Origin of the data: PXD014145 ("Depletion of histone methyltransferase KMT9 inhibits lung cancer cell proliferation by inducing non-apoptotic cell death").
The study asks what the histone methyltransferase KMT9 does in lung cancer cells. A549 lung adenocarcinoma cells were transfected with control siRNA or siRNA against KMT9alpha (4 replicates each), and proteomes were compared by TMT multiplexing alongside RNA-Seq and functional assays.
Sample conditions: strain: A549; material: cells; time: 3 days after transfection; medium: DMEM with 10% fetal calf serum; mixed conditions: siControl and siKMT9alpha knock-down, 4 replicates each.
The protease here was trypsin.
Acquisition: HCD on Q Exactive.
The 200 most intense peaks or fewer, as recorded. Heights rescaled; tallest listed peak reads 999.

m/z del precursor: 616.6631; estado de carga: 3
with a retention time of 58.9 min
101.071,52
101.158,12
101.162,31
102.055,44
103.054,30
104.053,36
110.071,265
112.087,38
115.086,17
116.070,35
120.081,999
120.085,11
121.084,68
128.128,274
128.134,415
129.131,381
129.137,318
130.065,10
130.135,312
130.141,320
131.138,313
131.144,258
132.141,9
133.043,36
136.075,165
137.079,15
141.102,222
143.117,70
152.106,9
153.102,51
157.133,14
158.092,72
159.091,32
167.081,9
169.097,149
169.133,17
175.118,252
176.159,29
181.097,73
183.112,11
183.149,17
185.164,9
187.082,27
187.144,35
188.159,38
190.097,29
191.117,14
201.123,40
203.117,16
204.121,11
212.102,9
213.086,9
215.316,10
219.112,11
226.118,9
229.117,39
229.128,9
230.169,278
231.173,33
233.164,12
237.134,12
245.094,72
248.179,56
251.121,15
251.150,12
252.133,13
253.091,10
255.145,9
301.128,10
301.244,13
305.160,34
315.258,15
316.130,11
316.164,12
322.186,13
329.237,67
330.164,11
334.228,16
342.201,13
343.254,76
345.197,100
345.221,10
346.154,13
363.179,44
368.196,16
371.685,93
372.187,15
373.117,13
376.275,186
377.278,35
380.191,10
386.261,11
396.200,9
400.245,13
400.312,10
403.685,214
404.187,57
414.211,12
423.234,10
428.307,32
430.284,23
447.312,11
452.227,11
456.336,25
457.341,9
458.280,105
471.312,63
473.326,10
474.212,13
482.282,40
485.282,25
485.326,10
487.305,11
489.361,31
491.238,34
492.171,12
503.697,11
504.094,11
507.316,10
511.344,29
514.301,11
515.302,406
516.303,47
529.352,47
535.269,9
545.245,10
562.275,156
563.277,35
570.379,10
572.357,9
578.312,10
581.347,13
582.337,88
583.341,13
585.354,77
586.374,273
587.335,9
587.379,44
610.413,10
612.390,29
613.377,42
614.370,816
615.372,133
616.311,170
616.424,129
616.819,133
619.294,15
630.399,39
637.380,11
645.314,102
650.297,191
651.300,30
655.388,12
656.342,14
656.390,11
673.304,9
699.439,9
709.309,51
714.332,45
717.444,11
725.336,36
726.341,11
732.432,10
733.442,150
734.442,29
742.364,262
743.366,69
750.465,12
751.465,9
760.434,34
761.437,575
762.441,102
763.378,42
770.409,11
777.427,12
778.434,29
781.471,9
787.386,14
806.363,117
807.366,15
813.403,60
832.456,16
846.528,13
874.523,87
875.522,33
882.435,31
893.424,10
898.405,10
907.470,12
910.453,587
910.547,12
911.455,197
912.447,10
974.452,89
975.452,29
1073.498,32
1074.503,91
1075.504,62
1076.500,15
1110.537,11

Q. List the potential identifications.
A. [TMT6plex]-DLGVFIPAPM[Oxidation]AQGMR [99%]

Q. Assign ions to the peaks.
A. 101.071: immonium Q | 104.053: immonium M | 112.087: immonium R-NH3 | 120.081: immonium F | 121.084: immonium F M+1 | 128.128: reporter | 128.134: reporter | 129.131: reporter | 129.137: reporter | 130.135: reporter | 130.141: reporter | 131.138: reporter | 131.144: reporter | 132.141: reporter M+1 | 141.102: internal PA-CO | 158.092: y1-NH3 | 169.097: internal PA | 175.118: y1 | 230.169: cleaved tag | 231.173: cleaved tag M+1 | 245.094: internal PM[Oxidation] | 316.130: internal APM[Oxidation] | 345.197: b1 | 346.154: y3-NH3 | 363.179: y3 | 371.685: y7-CH4SO++ | 372.187: y7-CH4SO++ M+1 | 403.685: y7++ | 404.187: y7++ M+1 | 430.284: a2 | 458.280: b2 | 474.212: y4-NH3 | 487.305: a3 | 491.238: y4 | 515.302: b3 | 516.303: b3 M+1 | 545.245: y5-NH3 | 562.275: y5 | 563.277: y5 M+1 | 586.374: a4 | 587.379: a4 M+1 | 614.370: b4 | 615.372: b4 M+1 | 645.314: y6-CH4SO | 709.309: y6 | 733.442: a5 | 734.442: a5 M+1 | 742.364: y7-CH4SO | 743.366: y7-CH4SO M+1 | 761.437: b5 | 762.441: b5 M+1 | 806.363: y7 | 807.366: y7 M+1 | 813.403: y8-CH4SO | 846.528: a6 | 874.523: b6 | 875.522: b6 M+1 | 910.453: y9-CH4SO | 911.455: y9-CH4SO M+1 | 974.452: y9 | 975.452: y9 M+1